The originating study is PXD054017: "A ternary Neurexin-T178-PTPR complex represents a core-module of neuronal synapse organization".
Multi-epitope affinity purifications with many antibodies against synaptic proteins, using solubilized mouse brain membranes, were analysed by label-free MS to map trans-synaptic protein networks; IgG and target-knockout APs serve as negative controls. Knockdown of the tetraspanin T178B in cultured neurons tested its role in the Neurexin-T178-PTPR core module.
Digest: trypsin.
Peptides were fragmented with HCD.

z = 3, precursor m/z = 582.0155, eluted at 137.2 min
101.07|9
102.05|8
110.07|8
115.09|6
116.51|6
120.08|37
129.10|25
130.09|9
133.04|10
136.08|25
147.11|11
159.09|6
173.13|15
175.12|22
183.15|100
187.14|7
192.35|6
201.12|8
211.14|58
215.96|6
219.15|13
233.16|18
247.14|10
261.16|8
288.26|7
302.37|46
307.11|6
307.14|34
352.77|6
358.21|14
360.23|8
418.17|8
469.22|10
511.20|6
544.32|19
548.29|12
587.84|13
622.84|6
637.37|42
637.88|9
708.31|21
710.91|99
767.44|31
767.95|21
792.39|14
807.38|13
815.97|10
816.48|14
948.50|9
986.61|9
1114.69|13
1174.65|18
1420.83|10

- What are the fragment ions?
  147.11 -> y1 +K, 307.14 -> y2 +C(+57.02), 548.29 -> y4 +IQ, 792.39 -> y6 +PF, 948.50 -> y7 +R, 1174.65 -> y9 +LL, 587.84 -> y9++, 637.37 -> y10++ +V, 1420.83 -> y11 +F, 710.91 -> y11++, 767.44 -> y12++ +I, 815.97 -> y13++ +P, 544.32 -> y13+++, 211.14 -> b2 +IP, 129.10 -> y1-H2O, 130.09 -> y1-NH3, 418.17 -> y3-NH3, 183.15 -> a2, 219.15 -> FV-CO internal, 233.16 -> IF-CO internal, 247.14 -> FV internal, 261.16 -> IF internal, 358.21 -> PIF internal, 360.23 -> IFV internal, 101.07 -> imm(Q), 120.08 -> imm(F), 133.04 -> imm(C(cam)), 637.88 -> y10++ isotope, 767.95 -> y12++ isotope, 816.48 -> y13++ isotope

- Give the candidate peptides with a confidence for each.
  IPIFVLLRPFIQC(+57.02)K (high, 99%)